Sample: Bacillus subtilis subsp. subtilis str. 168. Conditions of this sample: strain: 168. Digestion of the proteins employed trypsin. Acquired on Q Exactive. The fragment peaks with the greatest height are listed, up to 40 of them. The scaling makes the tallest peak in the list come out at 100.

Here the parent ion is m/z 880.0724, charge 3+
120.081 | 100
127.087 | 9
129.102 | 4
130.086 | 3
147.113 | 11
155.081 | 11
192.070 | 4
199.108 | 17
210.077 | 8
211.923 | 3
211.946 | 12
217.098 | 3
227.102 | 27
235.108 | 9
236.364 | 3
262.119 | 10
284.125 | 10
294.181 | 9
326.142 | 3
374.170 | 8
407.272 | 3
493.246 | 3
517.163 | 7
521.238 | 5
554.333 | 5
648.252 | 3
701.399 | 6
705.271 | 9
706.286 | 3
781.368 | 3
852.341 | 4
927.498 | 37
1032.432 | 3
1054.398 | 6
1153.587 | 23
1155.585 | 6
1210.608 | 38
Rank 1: E[Methyl]M[Oxidation]EDLGFSDFNLGPEPEFFLFK
Certainty: very weak
Not ruled out: EM[Oxidation]E[Methyl]DLGFSDFNLGPEPEFFLFK [very weak]; EM[Oxidation]ED[Methyl]LGFSDFNLGPEPEFFLFK [very weak]
Localization is not certain.
Taxon: Bacillus subtilis
Neutral mass: 2637.195 Da
Fragment ions (first sequence): 147.113 -> y1, 294.181 -> y2, 554.333 -> y4, 701.399 -> y5, 927.498 -> y7, 1153.587 -> y9, 1210.608 -> y10, 648.252 -> b5, 705.271 -> b6, 852.341 -> b7, 1054.398 -> b9, 129.102 -> y1-H2O, 130.086 -> y1-NH3, 227.102 -> b2-CH4SO, 517.163 -> b4-H2O, 127.087 -> int GP-CO, 155.081 -> int GP, 217.098 -> int FS-H2O, 235.108 -> int FS, 262.119 -> int FN, 284.125 -> int GPE, 374.170 -> int PEF, 521.238 -> int PEFF, 120.081 -> imm(F)